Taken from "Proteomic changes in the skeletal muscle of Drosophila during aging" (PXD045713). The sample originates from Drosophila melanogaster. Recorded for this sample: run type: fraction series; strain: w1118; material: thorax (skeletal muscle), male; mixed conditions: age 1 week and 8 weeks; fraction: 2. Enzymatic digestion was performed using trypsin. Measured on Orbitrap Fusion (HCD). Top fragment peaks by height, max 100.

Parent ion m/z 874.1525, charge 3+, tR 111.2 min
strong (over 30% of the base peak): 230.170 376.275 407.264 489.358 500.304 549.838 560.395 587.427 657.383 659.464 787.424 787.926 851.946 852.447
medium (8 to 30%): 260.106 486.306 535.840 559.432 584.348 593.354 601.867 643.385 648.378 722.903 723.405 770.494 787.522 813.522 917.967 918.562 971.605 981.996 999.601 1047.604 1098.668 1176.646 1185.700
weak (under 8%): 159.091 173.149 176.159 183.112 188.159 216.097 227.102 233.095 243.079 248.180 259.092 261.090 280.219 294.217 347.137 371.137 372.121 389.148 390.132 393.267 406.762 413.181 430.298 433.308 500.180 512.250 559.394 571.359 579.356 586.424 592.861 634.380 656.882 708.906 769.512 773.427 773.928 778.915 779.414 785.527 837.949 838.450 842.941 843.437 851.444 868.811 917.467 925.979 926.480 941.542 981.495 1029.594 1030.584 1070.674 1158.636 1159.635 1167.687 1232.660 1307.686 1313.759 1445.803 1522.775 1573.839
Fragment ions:
159.091  Imm-W
216.097  int(SQ)
227.102  int(PE)
230.170  intact tag
233.095  int(ME-CO)
243.079  int(ME-H2O)
259.092  int(EE)
260.106  int(QM)
261.090  int(ME)
294.217  b1(2+)
347.137  int(SQM)
371.137  int(QME-H2O)
372.121  int(MEE-H2O)
376.275  y1
389.148  int(QME)
390.132  int(MEE)
407.264  b3(2+)
413.181  int(PEW)
489.358  y2
500.304  b4(2+)
512.250  int(PEWV)
549.838  b5(2+)
559.432  a1
560.395  y3
584.348  b6-H2O(2+)
587.427  b1
593.354  b6(2+)
648.378  b7-H2O(2+)
657.383  b7(2+)
659.464  y4
722.903  b8(2+)
723.405  b8(2+) 13C
770.494  y5-NH3
778.915  b9-NH3(2+)
779.414  b9-NH3(2+) 13C
785.527  a3
787.424  b9(2+)
787.522  y5
787.926  b9(2+) 13C
813.522  b3
842.941  b10-H2O(2+)
843.437  b10-NH3(2+)
851.946  b10(2+)
852.447  b10(2+) 13C
917.467  b11(2+)
917.967  b11(2+) 13C
918.562  y6
971.605  a4
981.495  b12(2+)
981.996  b12(2+) 13C
999.601  b4
1029.594  y7-H2O
1030.584  y7-NH3
1047.604  y7
1070.674  a5
1098.668  b5
1158.636  y8-H2O
1159.635  y8-H2O 13C
1167.687  b6-H2O
1176.646  y8
1185.700  b6
1307.686  y9
1313.759  b7
1522.775  y11
1573.839  b9
Proposed peptide: (+229.16)-K(+229.16)PEWVSQMEEMQVALK(+229.16) 0.99
PTMs: a TMT 6/10/11-plex tag on the N-terminus, a TMT 6/10/11-plex tag on K1 and a TMT 6/10/11-plex tag on K16 | Elemental formula: C109[13C]12H197N24[15N]3O32S2 | Error: -0.6 ppm | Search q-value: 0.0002 | Protein: Titin (sls, Q9I7U4) | Protein positions: 7168-7183